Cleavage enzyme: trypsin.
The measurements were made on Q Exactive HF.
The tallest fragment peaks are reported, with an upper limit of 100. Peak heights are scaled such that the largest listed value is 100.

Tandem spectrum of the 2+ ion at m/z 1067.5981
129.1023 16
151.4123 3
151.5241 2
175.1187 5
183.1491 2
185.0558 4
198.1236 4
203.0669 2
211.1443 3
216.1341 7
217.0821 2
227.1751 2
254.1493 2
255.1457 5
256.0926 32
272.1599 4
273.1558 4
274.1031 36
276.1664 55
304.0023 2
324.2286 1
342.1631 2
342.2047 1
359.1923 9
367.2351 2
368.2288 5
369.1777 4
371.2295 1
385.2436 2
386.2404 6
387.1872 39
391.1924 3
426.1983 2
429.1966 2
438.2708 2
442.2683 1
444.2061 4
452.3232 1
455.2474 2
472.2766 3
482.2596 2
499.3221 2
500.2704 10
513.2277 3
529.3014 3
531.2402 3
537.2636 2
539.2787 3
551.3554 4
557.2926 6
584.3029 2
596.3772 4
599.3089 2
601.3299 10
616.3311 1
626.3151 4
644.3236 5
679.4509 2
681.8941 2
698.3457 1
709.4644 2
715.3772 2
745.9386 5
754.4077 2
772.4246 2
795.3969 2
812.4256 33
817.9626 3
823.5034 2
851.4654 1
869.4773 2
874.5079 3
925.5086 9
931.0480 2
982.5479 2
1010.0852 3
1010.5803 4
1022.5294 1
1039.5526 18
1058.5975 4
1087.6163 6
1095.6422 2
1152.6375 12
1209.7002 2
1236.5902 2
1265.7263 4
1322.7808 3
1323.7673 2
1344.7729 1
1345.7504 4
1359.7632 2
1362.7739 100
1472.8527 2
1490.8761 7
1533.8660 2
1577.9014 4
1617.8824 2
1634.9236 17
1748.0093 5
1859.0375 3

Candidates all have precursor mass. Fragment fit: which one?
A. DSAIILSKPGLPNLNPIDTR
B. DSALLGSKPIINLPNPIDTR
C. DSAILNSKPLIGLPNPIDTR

Option: B; peptide: DSALLGSKPIINLPNPIDTR. Count of matched b and y ions: 21 for A, 34 for B and 22 for C.

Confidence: 99%
Peak labels: 175.12 = y1, 183.15 = int. PI-CO, 185.06 = b2-H2O, 198.12 = int. SK-H2O, 203.07 = b2, 211.14 = int. PI, 216.13 = int. SK, 217.08 = int. DT, 227.18 = int. LL, 254.15 = int. SAL-H2O, 255.15 = int. GSK-H2O, 256.09 = b3-H2O, 272.16 = int. SAL, 273.16 = int. GSK, 274.10 = b3, 276.17 = y2, 324.23 = int. PII, 359.19 = a4, 369.18 = b4-H2O, 371.23 = int. LLGS, 385.24 = int. SALL, 386.24 = int. LGSK, 387.19 = b4, 391.19 = y3, 438.27 = int. PIIN, 452.32 = int. KPII, 472.28 = a5, 482.26 = b5-H2O, 500.27 = b5, 529.30 = a6, 537.26 = int. PNPID, 539.28 = b6-H2O, 551.36 = int. PIINL, 557.29 = b6, 584.30 = y5-NH3, 601.33 = y5, 616.33 = a7, 626.32 = b7-H2O, 644.32 = b7, 681.89 = y12++, 698.35 = y6-NH3, 715.38 = y6, 745.94 = y13++, 754.41 = b8-H2O, 772.42 = b8, 795.40 = y7-NH3, 812.43 = y7, 817.96 = y15++, 851.47 = b9-H2O, 869.48 = b9, 874.51 = y16++, 925.51 = y8, 931.05 = y17++, 982.55 = b10, 1010.09 = y19++, 1010.58 = y19++ M+1, 1022.53 = y9-NH3, 1039.55 = y9, 1058.60 = parent-H2O++, 1095.64 = b11, 1152.64 = y10, 1265.73 = y11, 1322.78 = b13, 1344.77 = y12-H2O, 1345.75 = y12-NH3, 1362.77 = y12, 1472.85 = y13-H2O, 1490.88 = y13, 1533.87 = b15, 1577.90 = y14, 1617.88 = y15-NH3, 1634.92 = y15, 1748.01 = y16, 1859.04 = b18